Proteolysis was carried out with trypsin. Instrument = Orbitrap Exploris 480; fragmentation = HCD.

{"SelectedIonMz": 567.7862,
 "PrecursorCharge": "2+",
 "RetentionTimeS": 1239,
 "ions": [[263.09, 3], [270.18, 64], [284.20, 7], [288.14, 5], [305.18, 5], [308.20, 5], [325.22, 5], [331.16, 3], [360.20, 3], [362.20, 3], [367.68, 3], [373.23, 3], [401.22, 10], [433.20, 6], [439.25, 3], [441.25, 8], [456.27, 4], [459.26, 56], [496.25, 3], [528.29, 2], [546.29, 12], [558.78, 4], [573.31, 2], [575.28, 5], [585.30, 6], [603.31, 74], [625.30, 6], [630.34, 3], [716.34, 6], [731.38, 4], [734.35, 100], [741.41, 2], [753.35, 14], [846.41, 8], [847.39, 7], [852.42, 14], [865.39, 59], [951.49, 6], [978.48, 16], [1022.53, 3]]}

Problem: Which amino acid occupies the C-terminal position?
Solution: The residue is lysine (K).

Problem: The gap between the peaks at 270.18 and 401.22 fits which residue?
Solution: The observed gap, 131.04, agrees with the residue mass of methionine (M), 131.04.

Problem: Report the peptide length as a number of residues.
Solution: Residues: 12.

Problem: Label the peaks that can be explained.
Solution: 305.18: y3 | 362.20: y4 | 459.26: y5 | 546.29: y6 | 603.31: y7 | 734.35: y8 | 367.68: y8++ | 865.39: y9 | 433.20: y9++ | 978.48: y10 | 270.18: b3 | 401.22: b4 | 441.25: y5-H2O | 585.30: y7-H2O | 716.34: y8-H2O | 847.39: y9-H2O | 373.23: a4 | 558.78: parent-H2O++ | 263.09: internal MM

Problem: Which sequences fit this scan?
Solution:
#1 GVLMMGSPGTGK (prob. 99%)
Looks chimeric with: WKNVNVLDTGNVANR/3 at m/z 567.30, with 360.20: y3 | 573.31: y5 | 630.34: y6 | 731.38: y7 | 741.41: b6 | 846.41: y8